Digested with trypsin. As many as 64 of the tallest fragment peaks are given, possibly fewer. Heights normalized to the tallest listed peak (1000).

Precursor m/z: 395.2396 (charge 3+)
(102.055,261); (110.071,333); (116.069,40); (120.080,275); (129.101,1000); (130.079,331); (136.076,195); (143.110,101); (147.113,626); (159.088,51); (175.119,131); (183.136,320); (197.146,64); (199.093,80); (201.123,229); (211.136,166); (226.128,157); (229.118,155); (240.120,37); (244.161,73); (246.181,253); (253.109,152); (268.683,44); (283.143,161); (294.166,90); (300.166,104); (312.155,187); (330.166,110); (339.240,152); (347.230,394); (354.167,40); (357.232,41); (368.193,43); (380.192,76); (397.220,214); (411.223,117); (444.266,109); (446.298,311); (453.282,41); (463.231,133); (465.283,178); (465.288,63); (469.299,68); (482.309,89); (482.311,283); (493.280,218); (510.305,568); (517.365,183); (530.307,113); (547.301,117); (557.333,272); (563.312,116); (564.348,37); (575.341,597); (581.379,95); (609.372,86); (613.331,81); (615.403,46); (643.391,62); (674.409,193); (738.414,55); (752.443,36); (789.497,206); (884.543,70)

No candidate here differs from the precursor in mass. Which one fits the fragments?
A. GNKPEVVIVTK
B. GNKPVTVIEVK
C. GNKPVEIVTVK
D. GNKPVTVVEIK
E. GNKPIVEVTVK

Candidate E: GNKPIVEVTVK. Looking at matched b and y ions, we get 5 for A, 5 for B, 8 for C, 4 for D and 12 for E.

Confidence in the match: 99%
Annotation: 147.113 is y1, 246.181 is y2, 347.230 is y3, 446.298 is y4, 575.341 is y5, 674.409 is y6, 884.543 is y8, 300.166 is b3, 397.220 is b4, 510.305 is b5, 609.372 is b6, 738.414 is b7, 129.101 is y1-18, 557.333 is y5-18, 283.143 is b3-17, 380.192 is b4-17, 493.280 is b5-17, 482.309 is a5, 581.379 is a6, 312.155 is int(EVT-18), 330.166 is int(EVT), 339.240 is int(KPI), 453.282 is int(NKPI), 102.055 is Imm-E